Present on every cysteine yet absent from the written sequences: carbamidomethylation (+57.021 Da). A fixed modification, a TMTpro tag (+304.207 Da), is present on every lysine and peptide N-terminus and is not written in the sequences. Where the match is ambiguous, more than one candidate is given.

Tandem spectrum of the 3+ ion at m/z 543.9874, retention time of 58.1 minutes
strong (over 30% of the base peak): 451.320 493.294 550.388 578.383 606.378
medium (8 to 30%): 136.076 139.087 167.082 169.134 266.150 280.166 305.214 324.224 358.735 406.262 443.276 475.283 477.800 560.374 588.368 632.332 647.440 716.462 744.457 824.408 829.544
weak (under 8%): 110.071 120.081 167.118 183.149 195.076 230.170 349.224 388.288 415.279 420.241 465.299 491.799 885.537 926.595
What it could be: {"TSLPLS[+79.9663]PVK": "99%"}
Modifications: phosphorylation on S6; Molecular formula: C59[13C]14H127N12[15N]4O22P; Matched intensity: 70%; Bond coverage: 6 of 8; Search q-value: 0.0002; Taxon: Homo sapiens; Observed mass: 1628.940 Da
Ions assigned: 305.214 [cleaved tag] | 324.224 [y3++] | 358.735 [y4-H3PO4++] | 406.262 [b1+] | 415.279 [y5-H3PO4++] | 451.320 [y1+] | 465.299 [a2+] | 475.283 [b2-H2O+] | 493.294 [b2+] | 550.388 [y2+] | 578.383 [a3+] | 588.368 [b3-H2O+] | 606.378 [b3+] | 647.440 [y3+] | 716.462 [y4-H3PO4+] | 829.544 [y5-H3PO4+] | 885.537 [b6-H3PO4+] | 926.595 [y6-H3PO4+]

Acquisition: The sample was sourced from Homo sapiens. The sample: strain: HEC-50B; material: cells; time: 12 days culture; extract: phosphopeptides (Fe-NTA enrichment); mixed conditions: wild type and MAPK14 knockout, 2D monolayer and 3D spheroid; fraction: 4. The protease used was trypsin. Acquisition details: instrument Orbitrap Exploris 480, fragmentation HCD.